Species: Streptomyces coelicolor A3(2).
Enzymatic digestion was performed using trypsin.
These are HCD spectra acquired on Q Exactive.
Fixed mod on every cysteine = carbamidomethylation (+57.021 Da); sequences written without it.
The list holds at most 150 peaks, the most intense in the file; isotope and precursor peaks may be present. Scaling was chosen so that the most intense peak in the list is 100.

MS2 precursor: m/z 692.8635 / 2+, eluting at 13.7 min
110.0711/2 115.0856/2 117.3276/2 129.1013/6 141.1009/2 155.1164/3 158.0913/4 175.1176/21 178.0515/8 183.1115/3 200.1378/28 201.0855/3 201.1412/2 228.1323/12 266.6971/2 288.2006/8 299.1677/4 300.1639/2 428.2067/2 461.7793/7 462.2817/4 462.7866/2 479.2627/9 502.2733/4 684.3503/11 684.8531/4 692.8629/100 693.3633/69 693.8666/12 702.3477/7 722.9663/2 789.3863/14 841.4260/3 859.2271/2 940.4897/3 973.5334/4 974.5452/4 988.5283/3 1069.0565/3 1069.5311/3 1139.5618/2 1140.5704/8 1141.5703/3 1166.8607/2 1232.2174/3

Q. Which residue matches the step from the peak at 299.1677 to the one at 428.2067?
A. It works out to 129.0390, which fits glutamate (E) (residue mass 129.0426).

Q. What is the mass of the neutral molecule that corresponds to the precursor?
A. A neutral mass of 1383.712 Da follows from (m/z − 1.00728) × 2.

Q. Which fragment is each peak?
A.
175.1176 → y1 +R
502.2733 → y5
702.3477 → y7 +AE
479.2627 → y9 2+ +VR
228.1323 → b2 +NI
299.1677 → b3 +A
428.2067 → b4 +E
1139.5618 → b11
158.0913 → y1-NH3
300.1639 → y3-NH3
841.4260 → y8-NH3
940.4897 → y9-NH3
1069.5311 → y10-NH3
1140.5704 → y11-NH3
200.1378 → a2
684.3503 → precursor-NH3 2+
692.8629 → precursor 2+
201.0855 → internal AE
201.1412 → a2 M+1
684.8531 → precursor-NH3 2+ M+1
693.3633 → precursor 2+ M+1
693.8666 → precursor 2+ M+2
1141.5703 → y11-NH3 M+1

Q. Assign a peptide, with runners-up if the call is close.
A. NIAEVRAENAAAR
Assignment confidence: high